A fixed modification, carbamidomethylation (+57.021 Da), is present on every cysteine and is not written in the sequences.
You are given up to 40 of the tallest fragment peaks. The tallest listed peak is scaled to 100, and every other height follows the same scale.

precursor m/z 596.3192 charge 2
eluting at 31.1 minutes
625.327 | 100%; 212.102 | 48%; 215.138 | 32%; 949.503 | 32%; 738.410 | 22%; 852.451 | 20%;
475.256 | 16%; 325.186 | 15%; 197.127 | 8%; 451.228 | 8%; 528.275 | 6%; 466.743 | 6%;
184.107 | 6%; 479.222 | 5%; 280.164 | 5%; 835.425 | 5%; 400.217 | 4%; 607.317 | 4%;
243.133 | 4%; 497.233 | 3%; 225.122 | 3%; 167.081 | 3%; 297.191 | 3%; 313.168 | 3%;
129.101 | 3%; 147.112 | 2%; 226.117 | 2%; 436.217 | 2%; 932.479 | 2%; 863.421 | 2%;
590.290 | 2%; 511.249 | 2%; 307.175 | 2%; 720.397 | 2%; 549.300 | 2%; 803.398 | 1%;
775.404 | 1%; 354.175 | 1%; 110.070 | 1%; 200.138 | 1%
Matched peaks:
ion	m/z
y1-H2O	129.101
y1	147.112
int PN-CO	184.107
int PN	212.102
a2	215.138
b2-H2O	225.122
int PQ	226.117
b2	243.133
y6++	313.168
int LPN	325.186
y4	400.217
b4-H2O	436.217
y9-NH3++	466.743
y9++	475.256
int PQD[-18.0106]GV	479.222
y5-NH3	511.249
y5	528.275
b5-H2O	549.300
y6-H2O	607.317
y6	625.327
y7-H2O	720.397
y7	738.410
y8-NH3	835.425
y8	852.451
y9-NH3	932.479
y9	949.503
Top hit: ELPNLPQD[-18.0106]GVK (highly likely, 85%); else other (less likely, 15%)
Intensity explained: 89% | Bond coverage: 7 of 10 | Source protein: Dihydrolipoyl dehydrogenase (Fjoh_4676, A5FAU2) | Position in protein: 147-157 | Neutral mass: 1190.624 Da

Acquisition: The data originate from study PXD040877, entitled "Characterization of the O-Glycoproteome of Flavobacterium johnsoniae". Sample source (organism): Flavobacterium johnsoniae UW101. Sample details: strain: UW101; material: soluble fraction; extract: SDS-PAGE gel bands, trypsin digest. The digest was prepared with trypsin. Mass spectrometer: Orbitrap Fusion Lumos.